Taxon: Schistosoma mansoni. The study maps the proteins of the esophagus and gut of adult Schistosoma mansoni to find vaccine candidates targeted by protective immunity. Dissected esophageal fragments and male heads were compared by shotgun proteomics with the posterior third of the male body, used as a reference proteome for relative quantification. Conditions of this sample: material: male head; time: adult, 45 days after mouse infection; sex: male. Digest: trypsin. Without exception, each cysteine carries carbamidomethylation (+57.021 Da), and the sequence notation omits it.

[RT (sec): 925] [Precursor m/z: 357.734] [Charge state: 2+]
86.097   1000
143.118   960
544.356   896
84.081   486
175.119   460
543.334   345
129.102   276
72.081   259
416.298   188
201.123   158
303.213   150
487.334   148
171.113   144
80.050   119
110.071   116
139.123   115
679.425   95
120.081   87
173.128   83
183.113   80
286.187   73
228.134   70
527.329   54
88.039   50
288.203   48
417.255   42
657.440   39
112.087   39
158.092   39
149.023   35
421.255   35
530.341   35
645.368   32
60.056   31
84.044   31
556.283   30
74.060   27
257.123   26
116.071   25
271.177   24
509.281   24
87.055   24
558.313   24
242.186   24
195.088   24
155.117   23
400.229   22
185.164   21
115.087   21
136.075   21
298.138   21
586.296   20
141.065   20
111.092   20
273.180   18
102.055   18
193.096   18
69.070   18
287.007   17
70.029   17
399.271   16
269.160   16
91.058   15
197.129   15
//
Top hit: GLGAIKR, probability 99%
Modifications: none; Chemical formula: C31H59N11O8; Calculated monoisotopic mass: 713.4548 Da; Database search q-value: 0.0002
Fragment annotation: immonium K-NH3 84.081; immonium L/I 86.097; immonium R-NH3 112.087; a2 143.118; y1-NH3 158.092; b2 171.113; y1 175.119; b3 228.134; int IK 242.186; y2-NH3 286.187; y2 303.213; y3-NH3 399.271; y3 416.298; y4 487.334; y5-NH3 527.329; y5 544.356; y6 657.440